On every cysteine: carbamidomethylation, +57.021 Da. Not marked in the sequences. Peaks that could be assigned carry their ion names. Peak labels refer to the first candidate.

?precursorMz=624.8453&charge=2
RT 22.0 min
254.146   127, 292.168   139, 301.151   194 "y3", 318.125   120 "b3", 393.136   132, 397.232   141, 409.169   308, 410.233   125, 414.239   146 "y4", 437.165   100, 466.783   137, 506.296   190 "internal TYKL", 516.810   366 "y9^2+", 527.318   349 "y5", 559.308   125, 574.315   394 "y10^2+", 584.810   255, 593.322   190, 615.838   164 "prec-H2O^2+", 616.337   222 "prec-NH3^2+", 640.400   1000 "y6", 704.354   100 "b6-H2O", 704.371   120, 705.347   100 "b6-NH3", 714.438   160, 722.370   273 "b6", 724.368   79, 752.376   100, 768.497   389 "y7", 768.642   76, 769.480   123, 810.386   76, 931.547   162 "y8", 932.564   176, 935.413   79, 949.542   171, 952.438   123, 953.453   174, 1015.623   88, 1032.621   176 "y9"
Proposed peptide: TDTYKLILN(-nh3)GK
Est. probability: 70%

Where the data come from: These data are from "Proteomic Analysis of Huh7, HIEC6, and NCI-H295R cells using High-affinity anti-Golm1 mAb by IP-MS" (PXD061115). organism=Homo sapiens. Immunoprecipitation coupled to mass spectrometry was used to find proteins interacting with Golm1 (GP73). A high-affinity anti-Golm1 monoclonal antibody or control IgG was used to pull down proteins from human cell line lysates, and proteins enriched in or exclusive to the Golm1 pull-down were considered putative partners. The sample: strain: NCI-H295R; treatment: anti-Golm1 (GP73) antibody pull-down; extract: immunoprecipitation. Cleavage enzyme: trypsin. Mass spectrometer used: Bruker Daltonics timsTOF series.